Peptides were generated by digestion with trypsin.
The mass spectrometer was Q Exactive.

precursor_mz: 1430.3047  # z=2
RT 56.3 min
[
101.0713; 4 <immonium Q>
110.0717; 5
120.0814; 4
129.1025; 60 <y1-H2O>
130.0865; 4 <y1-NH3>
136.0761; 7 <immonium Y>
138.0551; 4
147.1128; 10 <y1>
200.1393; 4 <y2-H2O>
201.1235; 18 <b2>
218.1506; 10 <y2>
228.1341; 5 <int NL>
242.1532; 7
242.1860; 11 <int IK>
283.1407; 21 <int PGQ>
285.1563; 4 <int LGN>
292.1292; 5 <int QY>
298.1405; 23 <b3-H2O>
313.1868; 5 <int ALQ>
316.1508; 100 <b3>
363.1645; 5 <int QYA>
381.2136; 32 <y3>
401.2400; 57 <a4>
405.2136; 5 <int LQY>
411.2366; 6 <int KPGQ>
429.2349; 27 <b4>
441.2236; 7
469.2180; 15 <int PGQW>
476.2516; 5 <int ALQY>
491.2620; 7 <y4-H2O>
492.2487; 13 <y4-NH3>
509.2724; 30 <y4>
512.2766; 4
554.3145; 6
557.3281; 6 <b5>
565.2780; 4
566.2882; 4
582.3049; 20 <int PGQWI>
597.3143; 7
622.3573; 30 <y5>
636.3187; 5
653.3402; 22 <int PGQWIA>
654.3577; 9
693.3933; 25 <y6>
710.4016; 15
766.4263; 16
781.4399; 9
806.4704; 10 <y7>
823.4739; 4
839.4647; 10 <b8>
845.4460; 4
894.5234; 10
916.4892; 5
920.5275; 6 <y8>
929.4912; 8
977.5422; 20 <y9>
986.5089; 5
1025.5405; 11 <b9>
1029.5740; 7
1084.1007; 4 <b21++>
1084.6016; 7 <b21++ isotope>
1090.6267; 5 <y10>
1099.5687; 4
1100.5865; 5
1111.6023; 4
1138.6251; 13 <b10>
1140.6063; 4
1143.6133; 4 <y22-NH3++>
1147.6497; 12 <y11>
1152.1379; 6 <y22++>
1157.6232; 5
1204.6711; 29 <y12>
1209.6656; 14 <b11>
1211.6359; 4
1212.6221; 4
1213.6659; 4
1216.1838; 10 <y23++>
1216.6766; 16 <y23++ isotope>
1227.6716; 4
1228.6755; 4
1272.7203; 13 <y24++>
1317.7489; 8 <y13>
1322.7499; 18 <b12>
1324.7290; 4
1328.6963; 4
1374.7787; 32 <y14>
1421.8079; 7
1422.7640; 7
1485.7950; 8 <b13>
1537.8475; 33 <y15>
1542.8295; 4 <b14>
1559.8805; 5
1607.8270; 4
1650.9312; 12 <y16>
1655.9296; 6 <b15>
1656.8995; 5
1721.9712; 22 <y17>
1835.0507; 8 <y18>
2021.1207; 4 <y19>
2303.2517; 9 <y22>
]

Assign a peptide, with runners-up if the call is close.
{"ISDIKPGQWIAIYGLGGLGNLALQYAK": "90%"}